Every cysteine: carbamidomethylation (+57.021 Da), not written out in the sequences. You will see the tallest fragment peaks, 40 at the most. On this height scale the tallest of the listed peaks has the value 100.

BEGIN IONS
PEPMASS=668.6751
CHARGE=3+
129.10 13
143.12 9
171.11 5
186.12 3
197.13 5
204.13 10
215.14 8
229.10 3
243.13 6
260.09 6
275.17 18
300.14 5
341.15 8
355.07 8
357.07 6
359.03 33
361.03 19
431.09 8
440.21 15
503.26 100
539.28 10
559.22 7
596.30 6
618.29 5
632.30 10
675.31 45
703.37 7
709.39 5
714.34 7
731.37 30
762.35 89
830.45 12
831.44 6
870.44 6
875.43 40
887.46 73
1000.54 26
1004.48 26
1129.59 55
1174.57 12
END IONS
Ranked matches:
  KYPENVVGIELSGDPMAGK | 99%
Taxon: Trichoplusia ni
Measured neutral mass: 2003.003 Da
Residues whose order the peaks leave open: K1-N5, P15-M16, G18-K19
Explained peaks: 204.13 -> y2; 275.17 -> y3; 503.26 -> y5; 618.29 -> y6; 675.31 -> y7; 762.35 -> y8; 875.43 -> y9; 1004.48 -> y10; 1174.57 -> y12; 632.30 -> b5; 731.37 -> b6; 830.45 -> b7; 887.46 -> b8; 1000.54 -> b9; 1129.59 -> b10; 129.10 -> y1-H2O; 186.12 -> y2-H2O; 714.34 -> b6-NH3; 870.44 -> b8-NH3; 703.37 -> a6; 143.12 -> int(GI-CO); 171.11 -> int(GI); 215.14 -> int(IE-CO); 229.10 -> int(PM); 243.13 -> int(IE); 260.09 -> int(SGD); 300.14 -> int(PMA); 341.15 -> int(PEN); 440.21 -> int(PENV); 539.28 -> int(PENVV); 596.30 -> int(PENVVG)

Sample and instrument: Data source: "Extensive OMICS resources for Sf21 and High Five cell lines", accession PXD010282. Species in the dataset: Spodoptera frugiperda and Trichoplusia ni. Recorded for this sample: strain: High Five; material: cells; extract: tryptic peptides, high pH reversed-phase prefractionated; method: MaxQuant Andromeda peak list, HCD FTMS. The proteins underwent trypsin digestion. Fragment peaks have been charge-reduced to 1+ wherever their charge could be determined.